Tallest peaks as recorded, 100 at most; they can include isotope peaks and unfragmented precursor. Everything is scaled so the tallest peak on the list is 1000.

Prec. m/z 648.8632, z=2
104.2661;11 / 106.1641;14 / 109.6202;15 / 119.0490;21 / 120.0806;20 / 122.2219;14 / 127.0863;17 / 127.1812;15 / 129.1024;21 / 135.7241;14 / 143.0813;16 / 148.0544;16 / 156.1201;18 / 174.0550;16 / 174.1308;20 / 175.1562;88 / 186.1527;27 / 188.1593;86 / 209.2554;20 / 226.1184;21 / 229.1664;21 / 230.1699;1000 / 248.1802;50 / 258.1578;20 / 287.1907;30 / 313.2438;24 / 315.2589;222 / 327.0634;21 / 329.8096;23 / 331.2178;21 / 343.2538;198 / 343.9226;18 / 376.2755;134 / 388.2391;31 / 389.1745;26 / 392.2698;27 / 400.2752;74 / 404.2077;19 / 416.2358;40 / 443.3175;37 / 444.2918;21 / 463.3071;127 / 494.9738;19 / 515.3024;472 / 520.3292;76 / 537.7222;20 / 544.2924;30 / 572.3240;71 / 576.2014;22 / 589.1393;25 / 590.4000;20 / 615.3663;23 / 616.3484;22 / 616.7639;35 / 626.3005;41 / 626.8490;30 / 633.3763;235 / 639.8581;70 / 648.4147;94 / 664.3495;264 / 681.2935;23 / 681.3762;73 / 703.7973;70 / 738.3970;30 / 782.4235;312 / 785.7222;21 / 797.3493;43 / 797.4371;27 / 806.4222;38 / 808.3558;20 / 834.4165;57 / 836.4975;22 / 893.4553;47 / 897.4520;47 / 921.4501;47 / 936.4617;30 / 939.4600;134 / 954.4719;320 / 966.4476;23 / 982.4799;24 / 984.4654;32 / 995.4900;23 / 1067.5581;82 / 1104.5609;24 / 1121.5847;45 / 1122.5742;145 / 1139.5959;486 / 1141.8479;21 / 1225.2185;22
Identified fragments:
y1+	376.28
y2+	463.31
y3+	681.38
y4+	782.42
y5+	897.45
y6+	954.47
b1+	343.25
b2+	400.28
b3+	515.30
b4+	616.35
b5+	834.42
b6+	921.45
y3-NH3+	664.35
y6-H2O+	936.46
a1+	315.26
a5+	806.42
a6+	893.46
prec-H2O++	639.86
whole tag	230.17
First choice: [TMT6plex]-IGDTW[Dioxidation]SK[TMT6plex] (strong)
Calculated mass: 1295.7127 Da; Precursor error: -0.7 ppm; Intensity explained: 54%; From protein: Fibronectin (Fn1, P11276)

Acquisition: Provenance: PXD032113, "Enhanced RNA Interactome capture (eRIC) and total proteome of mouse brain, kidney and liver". Source organism: Mus musculus. Digestion enzyme: trypsin. Acquisition was done on Orbitrap Fusion Lumos.